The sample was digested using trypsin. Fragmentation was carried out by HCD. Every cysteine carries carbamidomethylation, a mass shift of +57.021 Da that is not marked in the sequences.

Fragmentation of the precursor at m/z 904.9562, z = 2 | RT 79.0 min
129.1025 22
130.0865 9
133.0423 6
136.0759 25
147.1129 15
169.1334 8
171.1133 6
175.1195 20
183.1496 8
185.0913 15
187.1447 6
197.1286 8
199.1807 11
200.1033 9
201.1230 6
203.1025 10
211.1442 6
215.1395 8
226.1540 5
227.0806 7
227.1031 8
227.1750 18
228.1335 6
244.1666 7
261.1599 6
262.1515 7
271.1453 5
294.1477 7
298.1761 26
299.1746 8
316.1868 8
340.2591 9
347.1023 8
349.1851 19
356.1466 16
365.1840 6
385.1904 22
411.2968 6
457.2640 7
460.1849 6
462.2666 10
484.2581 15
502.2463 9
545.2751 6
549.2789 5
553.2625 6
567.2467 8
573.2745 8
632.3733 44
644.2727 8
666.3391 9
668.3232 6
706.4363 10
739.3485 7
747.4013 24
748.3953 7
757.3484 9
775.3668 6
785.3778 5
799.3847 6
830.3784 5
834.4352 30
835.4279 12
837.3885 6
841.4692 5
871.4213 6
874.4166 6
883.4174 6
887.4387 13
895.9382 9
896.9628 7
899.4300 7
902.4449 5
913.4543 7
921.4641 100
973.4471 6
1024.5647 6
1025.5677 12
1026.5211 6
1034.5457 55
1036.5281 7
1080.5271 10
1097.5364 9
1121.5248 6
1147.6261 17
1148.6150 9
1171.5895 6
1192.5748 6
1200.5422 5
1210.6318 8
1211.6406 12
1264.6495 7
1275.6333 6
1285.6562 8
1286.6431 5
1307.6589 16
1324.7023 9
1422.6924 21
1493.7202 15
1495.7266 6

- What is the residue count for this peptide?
  The peptide has 17 residues.

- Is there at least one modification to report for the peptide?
  Yes, it is modified: deamidation on N11.

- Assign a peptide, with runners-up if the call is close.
  TTLADCLISSN(+0.98)GIISSR (0.99)

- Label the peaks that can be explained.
  133.0423: imm. C(cam), 171.1133: internal GI, 175.1195: y1+, 185.0913: b2-H2O+, 187.1447: internal TL-CO, 197.1286: internal TL-H2O, 199.1807: internal LI-CO, 201.1230: internal IS, 203.1025: b2+, 215.1395: internal TL, 227.1750: internal LI, 262.1515: y2+, 298.1761: b3-H2O+, 316.1868: b3+, 347.1023: internal ADC, 349.1851: y3+, 460.1849: internal LADC, 462.2666: y4+, 502.2463: b5+, 632.3733: y6+, 644.2727: b6-H2O+, 747.4013: y7+, 757.3484: b7-H2O+, 775.3668: b7+, 834.4352: y8+, 921.4641: y9+, 1034.5457: y10+, 1147.6261: y11+, 1307.6589: y12+, 1422.6924: y13+, 1493.7202: y14+

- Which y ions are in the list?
  y1, y2, y3, y4, y6, y7, y8, y9, y10, y11, y12, y13 and y14.

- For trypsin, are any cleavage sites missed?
  No missed cleavages.